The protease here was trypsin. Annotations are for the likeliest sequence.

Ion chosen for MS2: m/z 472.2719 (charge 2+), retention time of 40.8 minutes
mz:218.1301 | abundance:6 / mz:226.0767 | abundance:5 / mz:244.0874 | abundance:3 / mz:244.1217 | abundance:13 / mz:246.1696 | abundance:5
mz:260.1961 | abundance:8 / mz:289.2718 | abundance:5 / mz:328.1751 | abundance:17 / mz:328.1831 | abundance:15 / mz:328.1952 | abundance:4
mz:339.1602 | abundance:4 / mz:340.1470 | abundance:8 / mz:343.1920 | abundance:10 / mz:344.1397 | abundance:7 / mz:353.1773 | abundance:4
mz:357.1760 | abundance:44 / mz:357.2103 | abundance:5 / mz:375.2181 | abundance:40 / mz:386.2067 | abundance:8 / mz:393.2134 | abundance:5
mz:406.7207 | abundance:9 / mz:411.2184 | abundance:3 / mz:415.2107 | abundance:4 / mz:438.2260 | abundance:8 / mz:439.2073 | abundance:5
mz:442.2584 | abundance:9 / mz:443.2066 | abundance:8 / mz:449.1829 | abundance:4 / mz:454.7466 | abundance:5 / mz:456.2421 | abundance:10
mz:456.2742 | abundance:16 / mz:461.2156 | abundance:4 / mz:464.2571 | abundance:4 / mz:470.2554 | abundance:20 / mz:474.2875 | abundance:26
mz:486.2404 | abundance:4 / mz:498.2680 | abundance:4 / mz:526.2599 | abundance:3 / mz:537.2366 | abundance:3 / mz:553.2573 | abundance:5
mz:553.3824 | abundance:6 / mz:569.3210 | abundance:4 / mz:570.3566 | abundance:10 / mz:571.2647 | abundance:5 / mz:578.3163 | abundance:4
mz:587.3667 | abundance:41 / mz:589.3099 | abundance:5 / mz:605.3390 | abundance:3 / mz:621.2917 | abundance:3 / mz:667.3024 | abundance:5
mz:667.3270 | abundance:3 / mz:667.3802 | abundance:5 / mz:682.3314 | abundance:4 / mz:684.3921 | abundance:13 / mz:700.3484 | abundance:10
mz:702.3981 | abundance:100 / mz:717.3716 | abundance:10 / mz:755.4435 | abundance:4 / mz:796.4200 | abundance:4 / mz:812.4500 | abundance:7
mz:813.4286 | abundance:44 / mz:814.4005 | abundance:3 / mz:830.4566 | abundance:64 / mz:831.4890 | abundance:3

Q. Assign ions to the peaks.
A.
260.20 → y2
328.18 → internal DLV
339.16 → b3-H2O
340.15 → b3-NH3
343.19 → y6-NH3(2+)
357.18 → b3
357.21 → y3-H2O
375.22 → y3
406.72 → y7-H2O(2+)
442.26 → a4
443.21 → internal DLVD
456.24 → internal QDLV
456.27 → y4-H2O
470.26 → b4
474.29 → y4
569.32 → b5
570.36 → y5-NH3
587.37 → y5
667.33 → b6-NH3
684.39 → y6-H2O
702.40 → y6
812.45 → y7-H2O
813.43 → y7-NH3
830.46 → y7

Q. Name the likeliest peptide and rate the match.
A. IQDLVDLK
Posterior probability: 99%

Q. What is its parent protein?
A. WD repeat-containing protein 19 (WDR19, Q8NEZ3, Homo sapiens), residues 300 to 307.

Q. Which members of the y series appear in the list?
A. y2, y3, y4, y5, y6 and y7.